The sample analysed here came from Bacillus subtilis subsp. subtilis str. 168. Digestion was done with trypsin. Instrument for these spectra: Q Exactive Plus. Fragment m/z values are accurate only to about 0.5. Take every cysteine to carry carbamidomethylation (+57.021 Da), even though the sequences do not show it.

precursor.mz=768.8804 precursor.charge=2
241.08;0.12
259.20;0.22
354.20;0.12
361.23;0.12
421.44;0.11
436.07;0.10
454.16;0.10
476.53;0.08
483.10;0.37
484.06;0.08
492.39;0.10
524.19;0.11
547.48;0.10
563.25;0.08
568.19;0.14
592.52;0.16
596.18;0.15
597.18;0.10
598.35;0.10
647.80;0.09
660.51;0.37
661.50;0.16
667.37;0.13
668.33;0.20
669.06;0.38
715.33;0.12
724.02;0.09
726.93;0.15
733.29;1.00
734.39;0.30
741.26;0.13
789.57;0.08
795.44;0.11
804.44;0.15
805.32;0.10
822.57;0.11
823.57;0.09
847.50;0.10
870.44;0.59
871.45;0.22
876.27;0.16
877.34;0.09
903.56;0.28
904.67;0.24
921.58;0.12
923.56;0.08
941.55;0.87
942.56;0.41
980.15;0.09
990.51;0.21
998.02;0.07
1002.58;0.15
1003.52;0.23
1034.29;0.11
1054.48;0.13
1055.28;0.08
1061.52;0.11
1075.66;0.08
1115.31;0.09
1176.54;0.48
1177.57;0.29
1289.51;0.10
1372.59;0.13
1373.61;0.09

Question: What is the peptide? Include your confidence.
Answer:
1. (pyro)-QLEEIAHGEADLTK [firm]

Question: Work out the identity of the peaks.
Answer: 354.20 b3; 361.23 y3; 436.07 y8(2+); 476.53 y4; 483.10 b4; 484.06 b4 13C; 547.48 y5; 568.19 a5; 592.52 y11(2+); 596.18 b5; 667.37 b6; 715.33 y7-18; 733.29 y7; 734.39 y7 13C; 804.44 b7; 805.32 b7 13C; 870.44 y8; 871.45 y8 13C; 923.56 y9-18; 941.55 y9; 942.56 y9 13C; 990.51 b9; 1054.48 y10; 1061.52 b10; 1176.54 b11; 1177.57 b11 13C; 1289.51 b12; 1372.59 b13-18

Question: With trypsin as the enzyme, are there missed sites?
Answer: No missed cleavages.